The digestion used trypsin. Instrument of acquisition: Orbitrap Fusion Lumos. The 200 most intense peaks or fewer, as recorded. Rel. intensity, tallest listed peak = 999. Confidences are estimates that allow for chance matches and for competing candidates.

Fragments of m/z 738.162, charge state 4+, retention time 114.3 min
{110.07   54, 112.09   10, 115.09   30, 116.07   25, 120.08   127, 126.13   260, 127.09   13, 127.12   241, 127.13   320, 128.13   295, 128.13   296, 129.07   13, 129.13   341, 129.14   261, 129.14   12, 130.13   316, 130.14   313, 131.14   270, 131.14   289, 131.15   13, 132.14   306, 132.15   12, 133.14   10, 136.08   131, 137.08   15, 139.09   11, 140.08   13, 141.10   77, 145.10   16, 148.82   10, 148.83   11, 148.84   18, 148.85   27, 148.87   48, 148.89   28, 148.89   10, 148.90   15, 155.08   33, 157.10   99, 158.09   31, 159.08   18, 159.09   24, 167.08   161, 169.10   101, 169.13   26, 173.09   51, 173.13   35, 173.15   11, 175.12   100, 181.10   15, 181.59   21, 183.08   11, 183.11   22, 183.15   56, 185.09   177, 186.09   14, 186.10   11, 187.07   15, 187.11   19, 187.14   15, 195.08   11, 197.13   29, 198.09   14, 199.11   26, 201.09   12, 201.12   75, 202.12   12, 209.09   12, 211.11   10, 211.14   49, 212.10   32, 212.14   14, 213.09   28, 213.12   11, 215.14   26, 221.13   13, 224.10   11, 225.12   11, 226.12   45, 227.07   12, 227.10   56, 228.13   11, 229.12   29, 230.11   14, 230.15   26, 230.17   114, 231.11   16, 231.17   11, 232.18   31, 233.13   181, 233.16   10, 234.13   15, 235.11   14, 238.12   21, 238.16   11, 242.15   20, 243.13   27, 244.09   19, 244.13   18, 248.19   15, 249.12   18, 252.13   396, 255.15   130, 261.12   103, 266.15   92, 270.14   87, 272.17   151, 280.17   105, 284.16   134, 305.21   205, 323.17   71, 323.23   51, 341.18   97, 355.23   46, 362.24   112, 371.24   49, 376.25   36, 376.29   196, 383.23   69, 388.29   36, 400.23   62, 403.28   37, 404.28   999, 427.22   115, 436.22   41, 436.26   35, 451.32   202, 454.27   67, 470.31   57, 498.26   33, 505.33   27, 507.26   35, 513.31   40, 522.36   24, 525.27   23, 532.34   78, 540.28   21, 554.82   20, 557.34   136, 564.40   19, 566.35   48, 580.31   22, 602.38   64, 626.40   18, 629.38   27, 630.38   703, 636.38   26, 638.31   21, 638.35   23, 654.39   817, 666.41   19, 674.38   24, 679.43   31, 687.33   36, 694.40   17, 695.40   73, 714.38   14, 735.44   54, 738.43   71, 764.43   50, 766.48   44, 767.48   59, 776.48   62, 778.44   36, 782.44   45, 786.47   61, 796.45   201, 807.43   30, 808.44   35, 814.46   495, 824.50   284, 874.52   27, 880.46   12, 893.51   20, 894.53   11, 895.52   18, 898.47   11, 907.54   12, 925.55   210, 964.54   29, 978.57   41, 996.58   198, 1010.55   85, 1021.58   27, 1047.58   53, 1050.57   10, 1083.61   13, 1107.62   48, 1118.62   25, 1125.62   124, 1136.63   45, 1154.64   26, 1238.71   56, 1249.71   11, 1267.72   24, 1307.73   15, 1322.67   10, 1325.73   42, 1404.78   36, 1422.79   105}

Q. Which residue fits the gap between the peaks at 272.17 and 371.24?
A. The gap amounts to 99.07; the matching residue is valine (V) at residue mass 99.07.

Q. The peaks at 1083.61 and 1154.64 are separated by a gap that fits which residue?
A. That is a gap of 71.03, so it matches alanine (A) (residue mass 71.04).

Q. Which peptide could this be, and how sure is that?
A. (tmtpro)-VPEPSPATALPYPSLEATGLPSVVPR
Probability: 0.99

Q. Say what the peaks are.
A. 112.09 = imm(R-NH3), 126.13 = reporter ion, 127.12 = reporter ion, 127.13 = reporter ion, 128.13 = reporter ion, 128.13 = reporter ion, 129.13 = reporter ion, 129.14 = reporter ion, 129.14 = reporter ion, 130.13 = reporter ion, 130.14 = reporter ion, 131.14 = reporter ion, 131.14 = reporter ion, 131.15 = reporter ion, 132.14 = reporter ion, 132.15 = reporter ion, 133.14 = reporter ion, 136.08 = imm(Y), 137.08 = imm(Y) isotope, 141.10 = internal PA-CO, 145.10 = internal AT-CO, 155.08 = internal AT-H2O, 157.10 = internal PS-CO, 158.09 = y1-NH3, 159.08 = internal TG, 167.08 = internal PS-H2O, 169.10 = internal PA, 169.13 = internal VP-CO, 173.09 = internal AT, 173.13 = internal SL-CO, 175.12 = y1, 183.08 = internal EA-H2O, 183.11 = internal SL-H2O, 183.15 = internal LP-CO, 185.09 = internal PS, 186.10 = internal PS isotope, 187.11 = internal SV, 197.13 = internal VP, 199.11 = internal PE-CO, 201.09 = internal EA, 201.12 = internal SL, 209.09 = internal PE-H2O, 211.14 = internal LP, 212.10 = internal ATG-H2O, 215.14 = internal LE-CO, 225.12 = internal LE-H2O, 226.12 = internal ATA-H2O, 227.10 = internal PE, 230.11 = internal ATG, 233.13 = internal PY-CO, 234.13 = internal PY-CO isotope, 243.13 = internal LE, 244.13 = internal ATA, 252.13 = internal PAT-H2O, 255.15 = y2-NH3, 261.12 = internal PY, 266.15 = internal PSV-H2O, 270.14 = internal PAT, 272.17 = y2, 284.16 = internal PSV, 305.21 = cleaved tag, 341.18 = internal PATA, 371.24 = y3, 376.29 = a1, 383.23 = internal TALP, 404.28 = b1, 427.22 = internal PSLE, 454.27 = internal PATAL, 470.31 = y4, 498.26 = internal PSLEA, 525.27 = internal PSPATA, 557.34 = y5, 602.38 = a3, 630.38 = b3, 636.38 = y6-H2O, 654.39 = y6, 687.33 = internal PYPSLE, 767.48 = y7, 786.47 = a5, 796.45 = b5-H2O, 814.46 = b5, 824.50 = y8, 893.51 = b6-H2O, 907.54 = y9-H2O, 925.55 = y9, 964.54 = b7-H2O, 978.57 = y10-H2O, 996.58 = y10, 1083.61 = b8, 1107.62 = y11-H2O, 1125.62 = y11, 1136.63 = b9-H2O, 1154.64 = b9, 1238.71 = y12, 1249.71 = b10-H2O, 1267.72 = b10, 1307.73 = y13-H2O, 1325.73 = y13, 1404.78 = y14-H2O, 1422.79 = y14